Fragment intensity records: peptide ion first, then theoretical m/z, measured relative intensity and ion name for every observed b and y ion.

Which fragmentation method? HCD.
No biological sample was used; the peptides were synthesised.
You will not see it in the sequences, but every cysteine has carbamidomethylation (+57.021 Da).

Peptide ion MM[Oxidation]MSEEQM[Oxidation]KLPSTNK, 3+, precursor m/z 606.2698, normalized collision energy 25
147.113   5 <y1>
261.156   2 <y2>
279.083   30 <b2>
362.203   2 <y3>
410.124   5 <b3>
531.784   2 <y9^2+>
546.288   29 <y5>
596.306   5 <y10^2+>
636.261   3 <b10^2+>
659.372   5 <y6>
660.827   6 <y11^2+>
704.343   32 <y12^2+>
769.863   100 <y13^2+>
787.467   3 <y7>
843.381   25 <y14^2+>
934.503   2 <y8>

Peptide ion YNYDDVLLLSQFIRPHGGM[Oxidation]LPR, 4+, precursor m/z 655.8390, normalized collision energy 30
175.119   4 <y1>
278.114   42 <b2>
504.602   9 <y13^3+>
518.777   9 <y9^2+>
542.296   8 <y14^3+>
556.204   1 <b4>
575.319   12 <y10^2+>
579.991   7 <y15^3+>
617.686   10 <y16^3+>
646.334   2 <y6>
648.853   28 <y11^2+>
650.708   2 <y17^3+>
689.051   5 <y18^3+>
712.883   22 <y12^2+>
727.393   5 <y19^3+>
756.399   100 <y13^2+>
770.299   4 <b6>
781.747   8 <y20^3+>
783.393   2 <y7>
812.941   78 <y14^2+>
869.483   62 <y15^2+>
880.446   6 <y8>
883.383   9 <b7>
926.025   36 <y16^2+>
975.559   5 <y17^2+>
988.007   4 <b16^2+>
996.467   2 <b8>
1033.072   5 <y18^2+>
1090.586   7 <y19^2+>

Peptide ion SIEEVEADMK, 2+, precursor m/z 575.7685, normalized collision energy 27
147.113   6 <y1>
201.123   45 <b2>
278.153   13 <y2>
330.166   10 <b3>
346.668   3 <y6^2+>
393.180   8 <y3>
459.209   8 <b4>
464.217   15 <y4>
532.252   3 <y9^2+>
558.277   4 <b5>
593.260   26 <y5>
692.328   22 <y6>
821.371   30 <y7>
950.414   100 <y8>

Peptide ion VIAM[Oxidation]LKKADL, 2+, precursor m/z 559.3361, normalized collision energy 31
132.102   18 <y1>
213.160   47 <b2>
247.129   9 <y2>
284.197   10 <b3>
318.166   6 <y3>
417.741   8 <y7^2+>
431.232   6 <b4>
436.275   6 <b8^2+>
446.261   12 <y4>
453.260   100 <y8^2+>
493.789   27 <b9^2+>
509.802   35 <y9^2+>
574.356   9 <y5>
687.440   9 <y6>
834.475   9 <y7>
905.512   76 <y8>

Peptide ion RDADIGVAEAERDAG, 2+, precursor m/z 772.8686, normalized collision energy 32
147.076   4 <y2>
272.135   21 <b2>
343.172   4 <b3>
418.204   19 <y4>
458.199   100 <b4>
571.283   11 <b5>
618.284   27 <y6>
628.305   10 <b6>
642.321   20 <b12^2+>
699.834   81 <b13^2+>
727.373   21 <b7>
735.353   12 <b14^2+>
798.410   10 <b8>
818.364   9 <y8>
927.453   29 <b9>
974.454   19 <y10>
998.490   12 <b10>
1087.538   71 <y11>
1127.533   11 <b11>
1202.565   5 <y12>
1273.602   15 <y13>
1388.629   10 <y14>

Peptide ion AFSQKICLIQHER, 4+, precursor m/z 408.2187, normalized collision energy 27
175.119   22 <y1>
219.113   17 <b2>
221.114   5 <y3^2+>
304.162   14 <y2>
341.685   6 <y5^2+>
399.557   6 <y9^3+>
441.220   38 <y3>
471.254   100 <y11^3+>
478.243   32 <y7^2+>
520.277   28 <y12^3+>
531.294   3 <b9^2+>
534.785   22 <y8^2+>
569.279   67 <y4>
598.832   70 <y9^2+>
662.861   7 <y10^2+>
682.363   25 <y5>
706.377   9 <y11^2+>
795.447   14 <y6>
955.478   17 <y7>
1068.562   3 <y8>

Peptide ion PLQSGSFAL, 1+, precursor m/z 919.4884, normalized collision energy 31
211.144   34 <b2>
339.203   100 <b3>
350.207   3 <y3>
426.235   21 <b4>
483.256   10 <b5>
570.288   17 <b6>
581.293   5 <y6>
709.352   8 <y7>
717.357   13 <b7>
788.394   14 <b8>

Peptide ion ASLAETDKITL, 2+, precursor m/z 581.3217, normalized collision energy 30
132.102   68 <y1>
159.076   28 <b2>
233.150   100 <y2>
272.160   60 <b3>
343.198   33 <b4>
472.240   23 <b5>
474.329   13 <y4>
502.287   7 <y9^2+>
515.774   23 <b10^2+>
589.356   20 <y5>
690.403   61 <y6>
816.410   31 <b8>
819.446   73 <y7>
890.483   95 <y8>
929.494   76 <b9>
1003.567   17 <y9>
1030.542   27 <b10>

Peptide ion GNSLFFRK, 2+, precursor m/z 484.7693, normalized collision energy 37
147.113   14 <y1>
172.072   14 <b2>
259.104   34 <b3>
299.179   4 <y4^2+>
303.214   9 <y2>
355.721   2 <y5^2+>
372.188   5 <b4>
450.282   42 <y3>
597.351   100 <y4>
710.435   40 <y5>
797.467   3 <y6>